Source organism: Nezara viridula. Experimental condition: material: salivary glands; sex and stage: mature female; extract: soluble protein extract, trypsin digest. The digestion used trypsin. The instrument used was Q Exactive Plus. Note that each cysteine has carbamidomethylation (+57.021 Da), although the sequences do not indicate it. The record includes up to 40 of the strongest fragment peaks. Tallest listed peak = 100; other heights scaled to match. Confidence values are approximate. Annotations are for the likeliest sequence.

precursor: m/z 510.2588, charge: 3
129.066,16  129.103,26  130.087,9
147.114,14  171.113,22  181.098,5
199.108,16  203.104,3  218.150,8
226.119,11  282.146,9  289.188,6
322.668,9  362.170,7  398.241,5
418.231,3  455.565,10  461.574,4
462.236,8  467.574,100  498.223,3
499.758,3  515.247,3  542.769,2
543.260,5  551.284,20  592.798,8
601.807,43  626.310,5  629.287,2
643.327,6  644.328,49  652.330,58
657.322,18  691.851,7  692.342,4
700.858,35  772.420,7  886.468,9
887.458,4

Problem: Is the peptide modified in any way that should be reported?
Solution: Nope.

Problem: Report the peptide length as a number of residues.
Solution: 15 residues in total.

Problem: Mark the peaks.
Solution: y1 147.114, y2 218.150, y3 289.188, y4 418.231, y6 644.328, y6++ 322.668, y7 772.420, y8 886.468, y10++ 551.284, y11++ 601.807, y12++ 652.330, y13++ 700.858, y13+++ 467.574, b2 129.066, b3 226.119, b6 515.247, y1-H2O 129.103, y1-NH3 130.087, y10-NH3++ 542.769, y11-H2O++ 592.798, y12-H2O++ 643.327, y13-H2O++ 691.851, y13-NH3++ 692.342, PT-CO internal 171.113, PT-H2O internal 181.098, PT internal 199.108, TT internal 203.104, PEEAA internal 498.223, PTTSQN internal 629.287

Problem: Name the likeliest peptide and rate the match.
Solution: GAPTTSQNKPEEAAK - 99%